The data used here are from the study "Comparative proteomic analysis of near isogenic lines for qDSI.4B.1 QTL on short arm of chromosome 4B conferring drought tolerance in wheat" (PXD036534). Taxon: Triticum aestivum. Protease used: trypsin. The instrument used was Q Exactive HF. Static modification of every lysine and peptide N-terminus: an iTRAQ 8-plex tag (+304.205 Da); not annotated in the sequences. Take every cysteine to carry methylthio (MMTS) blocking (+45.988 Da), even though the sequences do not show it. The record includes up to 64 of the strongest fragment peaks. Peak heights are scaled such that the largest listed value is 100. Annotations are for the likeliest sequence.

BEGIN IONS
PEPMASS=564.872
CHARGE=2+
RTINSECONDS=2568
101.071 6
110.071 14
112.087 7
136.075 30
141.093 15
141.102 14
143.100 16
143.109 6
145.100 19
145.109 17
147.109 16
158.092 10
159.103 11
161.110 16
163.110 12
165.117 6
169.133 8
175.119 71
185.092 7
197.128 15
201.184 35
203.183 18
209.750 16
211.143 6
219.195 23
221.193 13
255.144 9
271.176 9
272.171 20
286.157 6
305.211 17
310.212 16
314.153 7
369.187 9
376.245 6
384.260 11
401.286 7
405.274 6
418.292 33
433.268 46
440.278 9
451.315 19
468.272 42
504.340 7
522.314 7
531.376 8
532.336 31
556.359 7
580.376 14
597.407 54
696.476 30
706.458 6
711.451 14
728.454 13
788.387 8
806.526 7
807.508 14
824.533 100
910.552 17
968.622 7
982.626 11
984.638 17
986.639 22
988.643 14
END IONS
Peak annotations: 175.119 y1 +R, 401.286 y3 +LL, 597.407 y5 +PV, 696.476 y6 +V, 433.268 b1 +Q, 532.336 b2 +V, 728.454 b4 +PV, 158.092 y1-NH3, 271.176 y2-NH3, 384.260 y3-NH3, 580.376 y5-NH3, 405.274 a1, 504.340 a2, 556.359 prec-NH3(2+), 310.212 int PVL, 101.071 immonium Q, 112.087 immonium R-NH3, 305.211 cleaved tag
Suggested sequence: QVPVLLR 0.90
Mods: only the fixed ones
Bonds covered: 4 of 6
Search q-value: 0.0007
Precursor neutral mass: 1127.729 Da
Order not fixed by the main ion series: P3-V4